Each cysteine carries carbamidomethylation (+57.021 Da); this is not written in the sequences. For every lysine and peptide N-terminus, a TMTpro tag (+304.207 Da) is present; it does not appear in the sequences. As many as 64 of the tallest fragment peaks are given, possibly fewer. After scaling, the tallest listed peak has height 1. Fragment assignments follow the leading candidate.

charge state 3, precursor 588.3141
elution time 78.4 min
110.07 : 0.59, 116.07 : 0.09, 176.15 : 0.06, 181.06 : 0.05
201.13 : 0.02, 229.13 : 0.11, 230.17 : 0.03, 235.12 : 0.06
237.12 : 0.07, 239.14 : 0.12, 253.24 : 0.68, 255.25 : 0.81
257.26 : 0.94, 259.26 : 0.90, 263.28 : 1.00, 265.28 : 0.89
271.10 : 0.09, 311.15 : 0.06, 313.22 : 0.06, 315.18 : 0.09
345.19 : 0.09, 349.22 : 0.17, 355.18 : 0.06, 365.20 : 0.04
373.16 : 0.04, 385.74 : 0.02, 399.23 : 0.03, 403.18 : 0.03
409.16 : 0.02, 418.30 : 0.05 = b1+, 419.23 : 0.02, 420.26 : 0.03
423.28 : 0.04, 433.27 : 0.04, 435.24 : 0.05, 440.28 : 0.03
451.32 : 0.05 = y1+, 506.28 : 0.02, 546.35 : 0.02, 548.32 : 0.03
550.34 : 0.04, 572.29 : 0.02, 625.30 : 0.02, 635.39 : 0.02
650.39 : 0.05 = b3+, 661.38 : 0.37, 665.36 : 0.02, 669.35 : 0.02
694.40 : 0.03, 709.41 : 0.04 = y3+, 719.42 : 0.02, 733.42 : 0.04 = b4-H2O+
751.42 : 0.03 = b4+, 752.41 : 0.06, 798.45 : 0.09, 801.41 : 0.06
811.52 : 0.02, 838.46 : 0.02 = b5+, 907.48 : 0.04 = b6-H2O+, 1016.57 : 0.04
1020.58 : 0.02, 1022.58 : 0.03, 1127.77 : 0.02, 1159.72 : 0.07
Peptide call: IMTTSSEEEK
Conf.: probable, 90%
Other possibilities: none found
Modified residues: only the fixed ones; Chemical formula: C62[13C]14H129N13[15N]4O27S; Error: -6.3 ppm; Share of listed intensity explained: 4%; Backbone bonds with an ion: 6 of 9; Taxon: Cricetulus griseus; Measured neutral mass: 1761.920 Da; Order not fixed by the main ion series: M2-T3, S6-E7

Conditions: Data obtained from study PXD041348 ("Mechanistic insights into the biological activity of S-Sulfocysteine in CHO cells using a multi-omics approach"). Derived from Cricetulus griseus. Protease: trypsin. Instrument for these spectra: timsTOF Pro.